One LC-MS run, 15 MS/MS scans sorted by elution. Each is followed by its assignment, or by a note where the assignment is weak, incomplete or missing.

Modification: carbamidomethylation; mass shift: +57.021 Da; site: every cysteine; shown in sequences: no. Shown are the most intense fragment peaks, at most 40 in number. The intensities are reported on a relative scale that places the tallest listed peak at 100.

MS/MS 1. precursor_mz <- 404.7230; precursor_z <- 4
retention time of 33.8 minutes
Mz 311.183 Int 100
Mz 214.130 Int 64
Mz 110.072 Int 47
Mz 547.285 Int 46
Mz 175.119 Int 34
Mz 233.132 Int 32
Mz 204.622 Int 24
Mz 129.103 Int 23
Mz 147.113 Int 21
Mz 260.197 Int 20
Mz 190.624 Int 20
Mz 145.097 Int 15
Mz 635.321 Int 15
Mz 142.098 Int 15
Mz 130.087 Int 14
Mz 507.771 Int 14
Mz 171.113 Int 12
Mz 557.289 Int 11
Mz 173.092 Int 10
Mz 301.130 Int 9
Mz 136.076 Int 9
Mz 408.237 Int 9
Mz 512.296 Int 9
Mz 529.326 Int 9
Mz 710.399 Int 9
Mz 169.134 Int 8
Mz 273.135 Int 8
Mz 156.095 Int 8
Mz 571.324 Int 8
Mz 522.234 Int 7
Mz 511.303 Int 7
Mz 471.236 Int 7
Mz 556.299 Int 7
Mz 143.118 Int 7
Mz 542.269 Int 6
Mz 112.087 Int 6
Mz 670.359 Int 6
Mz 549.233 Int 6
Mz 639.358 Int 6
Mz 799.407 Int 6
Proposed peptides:
1. RGPPPPPTASEPTRR (confidence 99%)
Monoisotopic mass: 1614.8590 Da
Neutral mass: 1614.863 Da
Residues whose order the peaks leave open: R1-G2, P7-E11, P12-R14
Peak labels:
Imm-R-NH3: 112.087
internal TA-CO: 145.097
b3²⁺: 156.095
internal TA: 173.092
y1: 175.119
b4²⁺: 204.622
b2: 214.130
b3: 311.183
b4: 408.237
y9²⁺: 507.771
y4-NH3: 512.296
y4: 529.326
y10²⁺: 556.299
y7-NH3: 799.407

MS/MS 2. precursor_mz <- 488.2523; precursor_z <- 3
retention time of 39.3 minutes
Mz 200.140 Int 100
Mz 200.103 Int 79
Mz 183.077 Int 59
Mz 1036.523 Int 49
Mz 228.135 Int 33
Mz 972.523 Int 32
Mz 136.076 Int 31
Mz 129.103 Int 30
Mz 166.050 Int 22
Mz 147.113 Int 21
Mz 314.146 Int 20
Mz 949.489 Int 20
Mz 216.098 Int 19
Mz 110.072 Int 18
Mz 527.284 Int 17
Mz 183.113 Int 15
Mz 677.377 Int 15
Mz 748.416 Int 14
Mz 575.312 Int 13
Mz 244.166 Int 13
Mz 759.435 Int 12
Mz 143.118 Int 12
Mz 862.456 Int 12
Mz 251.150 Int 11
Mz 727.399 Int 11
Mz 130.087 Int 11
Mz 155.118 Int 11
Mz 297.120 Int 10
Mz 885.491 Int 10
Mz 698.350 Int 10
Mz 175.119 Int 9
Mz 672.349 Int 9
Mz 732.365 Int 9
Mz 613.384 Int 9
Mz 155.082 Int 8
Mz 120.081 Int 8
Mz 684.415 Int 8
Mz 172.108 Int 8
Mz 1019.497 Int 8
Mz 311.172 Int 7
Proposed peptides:
1. AQNISSNANM[Oxidation]LRK (confidence 99%)
Monoisotopic mass: 1461.7358 Da
Neutral mass: 1461.735 Da
Residues whose order the peaks leave open: A1-Q2, N9-R12
Peak labels:
y1-H2O: 129.103
y1-NH3: 130.087
y1: 147.113
a2: 172.108
b2-NH3: 183.077
b2: 200.103
y3-NH3²⁺: 200.140
internal NI: 228.135
b3-NH3: 297.120
b3: 314.146
y10²⁺: 575.312
y5: 677.377
y6-CH4SO: 684.415
y6: 748.416
y7: 862.456
y8-CH4SO: 885.491
y8: 949.489
y9-CH4SO: 972.523
y9-NH3: 1019.497
y9: 1036.523

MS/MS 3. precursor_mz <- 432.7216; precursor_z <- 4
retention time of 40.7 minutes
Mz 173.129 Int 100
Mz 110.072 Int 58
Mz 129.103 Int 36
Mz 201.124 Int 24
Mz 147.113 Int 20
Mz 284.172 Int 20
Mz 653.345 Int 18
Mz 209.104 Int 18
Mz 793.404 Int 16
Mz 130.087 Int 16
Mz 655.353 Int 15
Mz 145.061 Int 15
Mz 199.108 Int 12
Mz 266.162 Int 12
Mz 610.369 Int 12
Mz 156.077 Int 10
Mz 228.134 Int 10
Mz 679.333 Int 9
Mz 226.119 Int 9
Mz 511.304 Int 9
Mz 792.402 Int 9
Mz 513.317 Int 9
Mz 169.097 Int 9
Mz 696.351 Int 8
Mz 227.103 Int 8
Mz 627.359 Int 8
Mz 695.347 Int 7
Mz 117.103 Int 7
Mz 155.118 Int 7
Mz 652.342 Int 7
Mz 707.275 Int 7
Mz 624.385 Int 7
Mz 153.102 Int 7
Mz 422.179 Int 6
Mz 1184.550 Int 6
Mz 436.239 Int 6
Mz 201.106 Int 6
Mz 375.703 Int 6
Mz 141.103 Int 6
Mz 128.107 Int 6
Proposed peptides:
1. [Carbamyl]-TVQGSGHQEHINIHK (confidence 90%)
Monoisotopic mass: 1726.8499 Da
Neutral mass: 1726.857 Da
Residues whose order the peaks leave open: V2-H10, N12-I13
Peak labels:
Imm-H: 110.072
y1-H2O: 129.103
y1-NH3: 130.087
b1: 145.061
y1: 147.113
b2-H2O: 226.119
y2-H2O: 266.162
y2: 284.172
y4: 511.304
y5: 624.385
y14²⁺: 792.402

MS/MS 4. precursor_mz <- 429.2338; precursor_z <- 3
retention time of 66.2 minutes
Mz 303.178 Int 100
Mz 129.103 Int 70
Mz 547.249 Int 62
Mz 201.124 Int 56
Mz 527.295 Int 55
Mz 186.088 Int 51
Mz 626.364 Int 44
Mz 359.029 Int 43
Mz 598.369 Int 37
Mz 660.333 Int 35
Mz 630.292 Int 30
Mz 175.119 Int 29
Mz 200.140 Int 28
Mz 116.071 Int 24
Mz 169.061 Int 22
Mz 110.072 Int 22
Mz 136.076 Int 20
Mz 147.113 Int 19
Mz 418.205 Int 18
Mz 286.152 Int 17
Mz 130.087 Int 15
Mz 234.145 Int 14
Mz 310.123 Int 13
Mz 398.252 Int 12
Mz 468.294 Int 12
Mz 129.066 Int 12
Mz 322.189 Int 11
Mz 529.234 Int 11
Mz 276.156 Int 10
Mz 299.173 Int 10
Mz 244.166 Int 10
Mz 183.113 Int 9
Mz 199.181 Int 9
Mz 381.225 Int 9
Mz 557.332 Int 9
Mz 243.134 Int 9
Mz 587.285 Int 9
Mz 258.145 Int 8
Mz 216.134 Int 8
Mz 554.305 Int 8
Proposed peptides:
1. ERIQVLEDQR (confidence 99%)
Monoisotopic mass: 1284.6786 Da
Neutral mass: 1284.680 Da
Residues whose order the peaks leave open: E1-R2, I3-Q4
Peak labels:
y1: 175.119
b2: 286.152
y2: 303.178
b3-H2O: 381.225
internal RIQ: 398.252
y3: 418.205
b4: 527.295
y4-H2O: 529.234
y4: 547.249
a5: 598.369
b5: 626.364
y5: 660.333

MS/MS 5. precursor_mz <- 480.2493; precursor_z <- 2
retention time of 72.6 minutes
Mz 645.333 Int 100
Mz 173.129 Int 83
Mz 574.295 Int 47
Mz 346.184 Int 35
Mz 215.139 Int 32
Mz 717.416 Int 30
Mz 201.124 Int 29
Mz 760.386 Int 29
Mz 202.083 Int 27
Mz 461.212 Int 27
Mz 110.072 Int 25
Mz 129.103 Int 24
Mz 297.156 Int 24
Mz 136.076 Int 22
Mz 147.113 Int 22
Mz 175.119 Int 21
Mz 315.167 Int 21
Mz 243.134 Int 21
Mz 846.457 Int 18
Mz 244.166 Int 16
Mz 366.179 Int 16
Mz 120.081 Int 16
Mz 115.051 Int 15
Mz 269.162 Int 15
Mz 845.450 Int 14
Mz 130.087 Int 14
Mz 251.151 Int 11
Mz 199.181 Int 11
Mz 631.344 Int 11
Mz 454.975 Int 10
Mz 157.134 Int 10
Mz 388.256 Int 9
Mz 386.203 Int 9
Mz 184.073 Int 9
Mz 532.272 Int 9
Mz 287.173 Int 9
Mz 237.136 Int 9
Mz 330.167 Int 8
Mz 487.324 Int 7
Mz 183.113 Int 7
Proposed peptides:
1. [Carbamyl]-ASIAIDNGR (confidence 99%)
Monoisotopic mass: 958.4832 Da
Neutral mass: 958.484 Da
Residues whose order the peaks leave open: N7-G8
Peak labels:
b1: 115.051
internal SI-CO: 173.129
y1: 175.119
internal SI-H2O: 183.113
b2-H2O: 184.073
internal SI: 201.124
b2: 202.083
a3: 287.173
b3-H2O: 297.156
b3: 315.167
y3: 346.184
b4: 386.203
y4: 461.212
y5: 574.295
y6: 645.333
y8: 845.450

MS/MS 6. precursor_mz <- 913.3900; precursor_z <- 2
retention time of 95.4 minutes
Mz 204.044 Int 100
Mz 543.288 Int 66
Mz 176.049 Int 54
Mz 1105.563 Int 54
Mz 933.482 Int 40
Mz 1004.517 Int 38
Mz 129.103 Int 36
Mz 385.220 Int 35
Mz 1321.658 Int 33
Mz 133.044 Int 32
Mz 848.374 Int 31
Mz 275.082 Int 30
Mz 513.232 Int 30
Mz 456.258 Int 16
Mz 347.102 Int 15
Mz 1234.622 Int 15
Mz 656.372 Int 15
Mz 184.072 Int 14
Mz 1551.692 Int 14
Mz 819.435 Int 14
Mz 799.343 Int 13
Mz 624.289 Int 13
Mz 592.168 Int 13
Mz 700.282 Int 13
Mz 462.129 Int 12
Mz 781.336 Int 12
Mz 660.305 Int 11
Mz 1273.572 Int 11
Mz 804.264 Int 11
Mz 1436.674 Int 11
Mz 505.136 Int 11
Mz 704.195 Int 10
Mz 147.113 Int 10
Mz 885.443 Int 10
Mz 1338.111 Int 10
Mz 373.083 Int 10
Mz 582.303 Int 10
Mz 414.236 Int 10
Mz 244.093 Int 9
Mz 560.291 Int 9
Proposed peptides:
1. [Carbamyl]-CADDSETANYISAHTK (confidence 99%)
Monoisotopic mass: 1824.7585 Da
Neutral mass: 1824.765 Da
Residues whose order the peaks leave open: H14-T15
Peak labels:
y1-H2O: 129.103
Imm-C(cam): 133.044
y1: 147.113
a1: 176.049
b1: 204.044
b2: 275.082
y3: 385.220
y4: 456.258
b4: 505.136
y5: 543.288
b5: 592.168
y6: 656.372
y7: 819.435
y8: 933.482
y9: 1004.517
y10: 1105.563
y11: 1234.622
y12: 1321.658
y13: 1436.674
y14: 1551.692

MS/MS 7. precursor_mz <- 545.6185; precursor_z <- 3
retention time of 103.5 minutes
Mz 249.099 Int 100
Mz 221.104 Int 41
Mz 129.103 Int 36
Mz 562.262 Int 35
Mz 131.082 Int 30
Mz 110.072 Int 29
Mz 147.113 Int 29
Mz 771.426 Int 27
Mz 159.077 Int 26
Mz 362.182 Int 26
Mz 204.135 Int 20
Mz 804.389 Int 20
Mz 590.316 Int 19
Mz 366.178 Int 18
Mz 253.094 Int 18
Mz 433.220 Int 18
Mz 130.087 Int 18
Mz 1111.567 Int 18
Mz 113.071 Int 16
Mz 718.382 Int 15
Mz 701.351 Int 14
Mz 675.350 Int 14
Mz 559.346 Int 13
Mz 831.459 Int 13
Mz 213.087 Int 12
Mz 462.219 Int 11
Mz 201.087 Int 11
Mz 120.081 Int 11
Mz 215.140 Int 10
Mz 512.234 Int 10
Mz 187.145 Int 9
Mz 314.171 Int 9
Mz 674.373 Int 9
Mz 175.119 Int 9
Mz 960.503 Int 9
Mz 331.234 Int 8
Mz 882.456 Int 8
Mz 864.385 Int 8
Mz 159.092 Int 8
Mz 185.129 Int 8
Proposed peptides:
1. [Gln->pyro-Glu]-QHIAELEIQKEEGK (confidence 99%)
Monoisotopic mass: 1633.8312 Da
Neutral mass: 1633.834 Da
Residues whose order the peaks leave open: Q1-H2
Peak labels:
Imm-H: 110.072
y1-H2O: 129.103
y1-NH3: 130.087
y1: 147.113
internal IA: 185.129
internal AE: 201.087
y2: 204.135
a2: 221.104
b2: 249.099
internal IAE: 314.171
b3: 362.182
b4: 433.220
y4: 462.219
b5: 562.262
y5: 590.316
b6: 675.350
y6-NH3: 701.351
y6: 718.382
b7: 804.389
y7: 831.459
y8: 960.503

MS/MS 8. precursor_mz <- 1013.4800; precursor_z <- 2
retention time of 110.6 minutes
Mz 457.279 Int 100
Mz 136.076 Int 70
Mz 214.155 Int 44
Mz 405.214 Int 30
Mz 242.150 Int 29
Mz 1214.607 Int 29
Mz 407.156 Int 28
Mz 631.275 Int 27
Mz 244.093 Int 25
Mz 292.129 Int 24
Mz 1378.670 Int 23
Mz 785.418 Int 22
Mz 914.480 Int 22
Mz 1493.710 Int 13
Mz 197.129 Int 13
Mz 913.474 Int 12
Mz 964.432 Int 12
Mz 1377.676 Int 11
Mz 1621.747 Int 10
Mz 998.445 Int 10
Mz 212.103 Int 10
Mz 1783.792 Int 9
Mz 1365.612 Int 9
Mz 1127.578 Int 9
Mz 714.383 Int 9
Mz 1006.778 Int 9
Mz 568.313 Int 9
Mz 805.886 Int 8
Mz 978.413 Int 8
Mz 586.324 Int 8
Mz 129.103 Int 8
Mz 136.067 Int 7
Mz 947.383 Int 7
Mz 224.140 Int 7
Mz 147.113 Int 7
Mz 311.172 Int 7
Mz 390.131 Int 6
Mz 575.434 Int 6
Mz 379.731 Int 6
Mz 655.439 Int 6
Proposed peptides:
1. QLYQ[Deamidated]DYSDVQAQEPNVK (confidence 65%)
2. QLYQDYSDVQAQEPNVK via the M+1 peak (confidence 35%)
The 1 Da shift has two readings: isotope or deamidation.
Neutral mass: 2024.945 Da
Peak labels for the first candidate:
y1-H2O: 129.103
Imm-Y: 136.076
y1: 147.113
internal PN: 212.103
a2: 214.155
b2-H2O: 224.140
b2: 242.150
internal PNV: 311.172
b3: 405.214
y4: 457.279
y5-H2O: 568.313
y5: 586.324
b5-H2O: 631.275
y6: 714.383
y7: 785.418
y8: 913.474
y10: 1127.578
y11: 1214.607
y12: 1377.676
y14: 1621.747

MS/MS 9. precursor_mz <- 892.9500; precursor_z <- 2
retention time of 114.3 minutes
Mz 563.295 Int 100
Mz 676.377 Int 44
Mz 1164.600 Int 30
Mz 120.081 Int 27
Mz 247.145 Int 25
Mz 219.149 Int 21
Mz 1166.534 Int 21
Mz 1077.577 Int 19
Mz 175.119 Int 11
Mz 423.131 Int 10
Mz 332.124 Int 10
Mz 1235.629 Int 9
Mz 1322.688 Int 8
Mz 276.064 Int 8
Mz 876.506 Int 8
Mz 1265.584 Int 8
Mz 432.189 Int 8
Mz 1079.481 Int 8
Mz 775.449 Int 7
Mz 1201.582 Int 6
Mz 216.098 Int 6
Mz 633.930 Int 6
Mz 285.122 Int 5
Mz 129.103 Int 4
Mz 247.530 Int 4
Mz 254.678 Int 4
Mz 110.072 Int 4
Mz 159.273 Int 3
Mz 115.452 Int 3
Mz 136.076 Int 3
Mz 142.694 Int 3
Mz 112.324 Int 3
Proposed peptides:
1. VFTN[Deamidated]SASSNTVLPYQR (confidence 70%)
2. VFTNSASSNTVLPYQR via the M+1 peak (confidence 30%)
The 1 Da shift has two readings: isotope or deamidation.
Neutral mass: 1783.885 Da
Peak labels for the first candidate:
Imm-F: 120.081
Imm-Y: 136.076
y1: 175.119
internal NT: 216.098
a2: 219.149
b2: 247.145
y4: 563.295
y5: 676.377
y6: 775.449
y7: 876.506
y9: 1077.577
y10: 1164.600
y11: 1235.629
y12: 1322.688

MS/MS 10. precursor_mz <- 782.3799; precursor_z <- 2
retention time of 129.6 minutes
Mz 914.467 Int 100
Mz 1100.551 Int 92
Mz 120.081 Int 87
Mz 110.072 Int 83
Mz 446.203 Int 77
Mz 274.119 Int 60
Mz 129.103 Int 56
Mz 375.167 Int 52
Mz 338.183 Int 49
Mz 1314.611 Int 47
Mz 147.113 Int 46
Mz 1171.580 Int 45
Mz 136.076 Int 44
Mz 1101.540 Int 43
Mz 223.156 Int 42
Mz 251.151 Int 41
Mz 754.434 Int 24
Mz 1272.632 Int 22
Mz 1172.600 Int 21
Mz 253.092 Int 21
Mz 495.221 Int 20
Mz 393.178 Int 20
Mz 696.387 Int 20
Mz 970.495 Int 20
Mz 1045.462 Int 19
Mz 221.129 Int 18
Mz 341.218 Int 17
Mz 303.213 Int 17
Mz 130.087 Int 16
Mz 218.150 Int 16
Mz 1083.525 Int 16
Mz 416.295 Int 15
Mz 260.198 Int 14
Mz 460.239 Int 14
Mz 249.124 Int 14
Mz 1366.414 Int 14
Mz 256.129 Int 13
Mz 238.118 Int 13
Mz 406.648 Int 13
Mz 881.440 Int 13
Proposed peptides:
1. [Carbamyl]-TFTAWCNSHLRK (confidence 99%)
Monoisotopic mass: 1562.7412 Da
Neutral mass: 1562.745 Da
Residues whose order the peaks leave open: T1-F2, N7-H9
Peak labels:
Imm-H: 110.072
Imm-F: 120.081
y1-H2O: 129.103
y1-NH3: 130.087
y1: 147.113
internal FT-CO: 221.129
internal HL-CO: 223.156
internal FT: 249.124
internal HL: 251.151
b2-H2O: 274.119
y2: 303.213
internal SHL: 338.183
b3-H2O: 375.167
b3: 393.178
y3: 416.295
b4-H2O: 446.203
y6: 754.434
y7: 914.467
y8-NH3: 1083.525
y8: 1100.551
y9: 1171.580
y10: 1272.632

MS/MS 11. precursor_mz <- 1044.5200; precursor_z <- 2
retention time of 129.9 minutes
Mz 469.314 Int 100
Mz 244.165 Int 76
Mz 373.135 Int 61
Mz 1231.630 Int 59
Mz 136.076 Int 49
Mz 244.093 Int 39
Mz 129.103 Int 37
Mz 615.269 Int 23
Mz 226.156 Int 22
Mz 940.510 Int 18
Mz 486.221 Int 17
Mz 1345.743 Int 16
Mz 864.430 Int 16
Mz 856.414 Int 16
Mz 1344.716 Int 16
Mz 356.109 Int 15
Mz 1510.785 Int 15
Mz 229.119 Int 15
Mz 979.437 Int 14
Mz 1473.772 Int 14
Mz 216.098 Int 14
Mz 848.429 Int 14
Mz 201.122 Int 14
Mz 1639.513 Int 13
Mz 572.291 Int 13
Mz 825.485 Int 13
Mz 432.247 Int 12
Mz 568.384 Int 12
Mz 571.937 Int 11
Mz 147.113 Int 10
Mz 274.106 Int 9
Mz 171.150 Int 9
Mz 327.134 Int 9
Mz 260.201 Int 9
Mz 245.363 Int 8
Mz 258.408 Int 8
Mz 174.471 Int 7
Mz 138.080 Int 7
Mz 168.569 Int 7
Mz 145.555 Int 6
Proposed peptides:
1. NEELEQLYQDQEVPKPK via the M+1 peak (confidence 90%)
Monoisotopic mass: 2086.0219 Da
Neutral mass: 2087.025 Da (M+1 peak)
Residues whose order the peaks leave open: N1-E2, Y8-Q9, Q11-E12, P14-K15
Peak labels:
y1-H2O: 129.103
Imm-Y: 136.076
y1: 147.113
internal EV-CO: 201.122
a2: 216.098
y2-H2O: 226.156
internal EV: 229.119
b2: 244.093
y2: 244.165
b3-NH3: 356.109
b3: 373.135
y4: 469.314
b4: 486.221
y5: 568.384
b5: 615.269
y7: 825.485
b7: 856.414
y8: 940.510
y10: 1231.630
y11: 1344.716

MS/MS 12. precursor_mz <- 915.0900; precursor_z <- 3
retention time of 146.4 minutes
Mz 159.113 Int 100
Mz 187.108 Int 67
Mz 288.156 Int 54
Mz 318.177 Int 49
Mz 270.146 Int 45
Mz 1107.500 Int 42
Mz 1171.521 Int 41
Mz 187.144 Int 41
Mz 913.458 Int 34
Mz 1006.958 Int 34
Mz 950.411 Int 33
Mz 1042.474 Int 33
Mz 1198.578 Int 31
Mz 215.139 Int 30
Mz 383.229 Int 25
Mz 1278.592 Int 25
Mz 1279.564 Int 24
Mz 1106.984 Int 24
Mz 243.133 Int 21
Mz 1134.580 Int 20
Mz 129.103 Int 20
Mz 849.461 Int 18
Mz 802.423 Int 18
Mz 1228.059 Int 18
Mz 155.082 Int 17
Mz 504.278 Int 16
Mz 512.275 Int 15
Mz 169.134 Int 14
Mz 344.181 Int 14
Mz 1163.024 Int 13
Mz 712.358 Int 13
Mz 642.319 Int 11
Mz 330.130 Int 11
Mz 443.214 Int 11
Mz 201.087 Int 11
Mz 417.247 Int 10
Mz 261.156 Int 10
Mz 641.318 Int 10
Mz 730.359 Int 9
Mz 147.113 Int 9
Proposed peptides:
1. SVTLEEAIAEQNESERCEYSVGNK via the M+1 peak (confidence 90%)
Monoisotopic mass: 2741.2450 Da
Neutral mass: 2742.248 Da (M+1 peak)
Residues whose order the peaks leave open: S1-V2, A9-Y19
Peak labels:
y1-H2O: 129.103
y1: 147.113
a2: 159.113
b2: 187.108
internal TL-CO: 187.144
internal EA: 201.087
internal TL: 215.139
internal LE: 243.133
y2: 261.156
b3-H2O: 270.146
b3: 288.156
y3: 318.177
internal EEA: 330.130
internal TLE: 344.181
b4-H2O: 383.229
y4: 417.247
internal LEEA: 443.214
y5: 504.278
b5-H2O: 512.275
b6-H2O: 641.318
b6-H2O M+1: 642.319
b7-H2O: 712.358
b7: 730.359
y16²⁺: 950.411
y17²⁺: 1006.958
y18²⁺: 1042.474
y19²⁺: 1106.984
y20²⁺: 1171.521
y21²⁺: 1228.059
y22²⁺: 1278.592

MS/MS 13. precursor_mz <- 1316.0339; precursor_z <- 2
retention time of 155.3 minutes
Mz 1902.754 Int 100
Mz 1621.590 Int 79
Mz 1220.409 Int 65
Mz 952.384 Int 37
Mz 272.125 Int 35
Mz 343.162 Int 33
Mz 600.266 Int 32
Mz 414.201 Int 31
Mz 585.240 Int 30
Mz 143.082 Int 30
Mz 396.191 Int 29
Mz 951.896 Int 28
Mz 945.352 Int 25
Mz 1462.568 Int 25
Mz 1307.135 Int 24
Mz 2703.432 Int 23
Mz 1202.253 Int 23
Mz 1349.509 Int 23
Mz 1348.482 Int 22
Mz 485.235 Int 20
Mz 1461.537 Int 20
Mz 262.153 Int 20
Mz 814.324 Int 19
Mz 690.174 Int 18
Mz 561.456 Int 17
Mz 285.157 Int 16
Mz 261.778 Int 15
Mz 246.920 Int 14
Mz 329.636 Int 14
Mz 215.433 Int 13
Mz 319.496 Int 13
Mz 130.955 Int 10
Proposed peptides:
1. AAEAAADEPALCLQCDMNDCYSR (confidence 99%)
Monoisotopic mass: 2630.0506 Da
Neutral mass: 2630.053 Da
Residues whose order the peaks leave open: P9-L11, C15-D16, N18-D19, C20-Y21, S22-R23
Peak labels:
b2: 143.082
y2: 262.153
b3: 272.125
b4: 343.162
b5-H2O: 396.191
b5: 414.201
b6: 485.235
y4: 585.240
b7: 600.266
y6: 814.324
y7: 945.352
y15²⁺: 951.896
y9: 1220.409
y10: 1348.482
y11: 1461.537
y12: 1621.590
y15: 1902.754

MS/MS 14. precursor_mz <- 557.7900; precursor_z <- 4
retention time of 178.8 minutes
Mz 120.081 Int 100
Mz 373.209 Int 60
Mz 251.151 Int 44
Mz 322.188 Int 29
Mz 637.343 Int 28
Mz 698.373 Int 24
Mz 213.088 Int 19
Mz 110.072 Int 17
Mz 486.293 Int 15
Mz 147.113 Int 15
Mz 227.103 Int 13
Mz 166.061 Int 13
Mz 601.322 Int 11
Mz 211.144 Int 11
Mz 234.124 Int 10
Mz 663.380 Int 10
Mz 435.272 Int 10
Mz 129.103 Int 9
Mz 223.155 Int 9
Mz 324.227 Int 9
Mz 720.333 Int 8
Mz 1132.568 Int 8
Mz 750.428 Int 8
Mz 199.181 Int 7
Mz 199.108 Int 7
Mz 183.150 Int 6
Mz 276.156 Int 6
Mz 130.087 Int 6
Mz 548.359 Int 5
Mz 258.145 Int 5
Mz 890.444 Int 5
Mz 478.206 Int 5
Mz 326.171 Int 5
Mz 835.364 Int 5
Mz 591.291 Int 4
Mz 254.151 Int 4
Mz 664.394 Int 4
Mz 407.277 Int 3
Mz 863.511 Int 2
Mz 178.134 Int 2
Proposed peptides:
1. LHAIIDPNHEIEFPDIPEK via the M+1 peak (confidence 65%)
2. LHAIIDPN[Deamidated]HEIEFPDIPEK (confidence 25%)
The 1 Da shift has two readings: isotope or deamidation.
Neutral mass: 2227.131 Da (M+1 peak)
Peak labels for the first candidate:
Imm-H: 110.072
Imm-F: 120.081
y1-H2O: 129.103
y1-NH3: 130.087
y1: 147.113
internal IP-CO: 183.150
internal PE-CO: 199.108
internal IP: 211.144
internal DP: 213.088
a2: 223.155
internal PE: 227.103
b2: 251.151
y2-H2O: 258.145
y2: 276.156
b3: 322.188
internal IDP: 326.171
y3: 373.209
a4: 407.277
b4: 435.272
internal PNHE: 478.206
y4: 486.293
b5: 548.359
internal PNHEI: 591.291
y5: 601.322
b6: 663.380
y6: 698.373
internal PNHEIE: 720.333

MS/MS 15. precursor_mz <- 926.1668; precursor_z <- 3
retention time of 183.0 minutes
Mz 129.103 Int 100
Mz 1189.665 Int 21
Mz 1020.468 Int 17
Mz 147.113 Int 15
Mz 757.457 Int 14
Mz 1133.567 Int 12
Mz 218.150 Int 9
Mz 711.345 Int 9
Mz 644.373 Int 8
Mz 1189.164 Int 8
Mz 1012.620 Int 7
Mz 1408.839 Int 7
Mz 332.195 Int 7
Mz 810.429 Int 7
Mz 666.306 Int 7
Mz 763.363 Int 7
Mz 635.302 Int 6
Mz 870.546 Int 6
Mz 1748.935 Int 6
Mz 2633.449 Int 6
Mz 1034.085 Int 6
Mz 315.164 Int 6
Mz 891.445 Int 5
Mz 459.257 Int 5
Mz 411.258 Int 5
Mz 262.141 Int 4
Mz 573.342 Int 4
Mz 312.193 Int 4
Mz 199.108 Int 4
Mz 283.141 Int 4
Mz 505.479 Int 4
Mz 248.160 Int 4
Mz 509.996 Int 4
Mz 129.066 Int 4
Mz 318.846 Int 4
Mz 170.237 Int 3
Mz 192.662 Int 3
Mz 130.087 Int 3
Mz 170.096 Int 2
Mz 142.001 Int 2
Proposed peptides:
1. [Gln->pyro-Glu]-QCKPTIVSNSRDPAVQAAILAQLNAK (confidence 90%)
Monoisotopic mass: 2775.4701 Da
Neutral mass: 2775.479 Da
Residues whose order the peaks leave open: Q1-K3, P4-I6, S8-Q16, Q22-L23
Peak labels:
y1-H2O: 129.103
y1-NH3: 130.087
y1: 147.113
y2: 218.150
internal PTI: 312.193
y3-NH3: 315.164
y3: 332.195
internal PTIV: 411.258
y5: 573.342
y6: 644.373
b6: 711.345
y7: 757.457
b7: 810.429
y8: 870.546
y10: 1012.620
y23²⁺: 1189.164
y23²⁺ M+1: 1189.665
y17-NH3: 1748.935

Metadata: This sample is of Homo sapiens origin. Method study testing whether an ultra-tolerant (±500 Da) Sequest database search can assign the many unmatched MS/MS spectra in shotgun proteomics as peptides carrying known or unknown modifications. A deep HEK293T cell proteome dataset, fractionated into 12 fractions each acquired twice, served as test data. Experimental condition: strain: HEK293T; material: cells; method: Q Exactive, data-dependent MS/MS. Proteins were digested with trypsin. Fragmentation = HCD.